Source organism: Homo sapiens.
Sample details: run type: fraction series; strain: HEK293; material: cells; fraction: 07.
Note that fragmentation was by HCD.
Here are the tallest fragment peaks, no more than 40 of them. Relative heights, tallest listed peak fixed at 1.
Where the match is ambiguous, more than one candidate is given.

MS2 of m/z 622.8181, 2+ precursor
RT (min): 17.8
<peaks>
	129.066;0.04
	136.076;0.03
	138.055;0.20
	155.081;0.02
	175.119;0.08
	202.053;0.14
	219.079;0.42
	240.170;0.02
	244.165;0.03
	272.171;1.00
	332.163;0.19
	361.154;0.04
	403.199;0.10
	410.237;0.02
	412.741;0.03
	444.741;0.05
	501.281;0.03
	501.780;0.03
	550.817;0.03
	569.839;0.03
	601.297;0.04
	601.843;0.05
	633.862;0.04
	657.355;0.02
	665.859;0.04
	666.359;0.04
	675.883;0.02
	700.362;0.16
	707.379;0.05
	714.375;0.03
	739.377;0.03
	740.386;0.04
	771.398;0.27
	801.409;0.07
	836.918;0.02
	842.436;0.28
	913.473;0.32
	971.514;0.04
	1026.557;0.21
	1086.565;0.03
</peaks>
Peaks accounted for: 175.12 y1, 272.17 y2, 601.30 y5, 714.38 y6, 771.40 y7, 842.44 y8, 913.47 y9, 1026.56 y10, 219.08 b2, 332.16 b3, 403.20 b4, 155.08 b2-CH4SO, 410.24 b5-CH4SO, 129.07 internal AG
Matches: {"AM(+15.99)IAAGLVDDPR": "firm, 99%"}
Modified residues: oxidation on M2; Molecular formula: C52H89N15O18S; Bonds covered: 8 of 11; Organism: Homo sapiens; Order not fixed by the main ion series: A1-M2, V8-D10